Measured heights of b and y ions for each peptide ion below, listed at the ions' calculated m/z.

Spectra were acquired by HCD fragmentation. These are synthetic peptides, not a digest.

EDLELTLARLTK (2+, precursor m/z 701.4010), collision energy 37
147.113	80	y1
245.077	749	b2
248.160	80	y2
358.161	310	b3
361.245	40	y3
401.761	20	y7^2
458.303	40	y8^2
487.203	130	b4
517.346	90	y4
522.824	30	y9^2
579.366	30	y10^2
588.383	300	y5
600.288	10	b5
701.467	410	y6
802.515	999	y7
915.599	759	y8
1041.557	40	b9
1044.641	410	y9
1157.725	70	y10
1255.689	20	b11
1272.752	20	y11

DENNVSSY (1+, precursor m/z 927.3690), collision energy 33
245.077	350	b2
359.120	390	b3
473.163	999	b4
572.231	719	b5
746.295	50	b7

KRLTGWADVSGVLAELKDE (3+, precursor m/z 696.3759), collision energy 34
148.060	130	y1
263.087	120	y2
285.203	30	b2
352.677	10	y6^2
371.722	90	b6^2
391.182	599	y3
398.287	20	b3
407.240	150	b7^2
409.219	40	y7^2
464.754	999	b8^2
487.264	20	y9^2
499.335	40	b4
504.266	390	y4
514.288	220	b9^2
556.357	60	b5
557.804	110	b10^2
586.315	300	b11^2
633.309	220	y5
635.849	230	b12^2
692.391	90	b13^2
704.346	470	y6
727.909	50	b14^2
742.436	110	b6
792.431	40	b15^2
813.473	120	b7
817.430	310	y7
848.973	10	b16^2
916.499	50	y8
928.500	390	b8
970.534	20	b18^2
973.520	120	y9
1027.568	80	b9
1060.552	170	y10
1114.600	20	b10
1159.620	20	y11
1171.622	130	b11
1270.690	50	b12
1274.647	10	y12

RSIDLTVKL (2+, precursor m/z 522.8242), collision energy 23
260.197	294	y2
472.251	118	b4
573.397	118	y5
686.383	235	b6
785.452	999	b7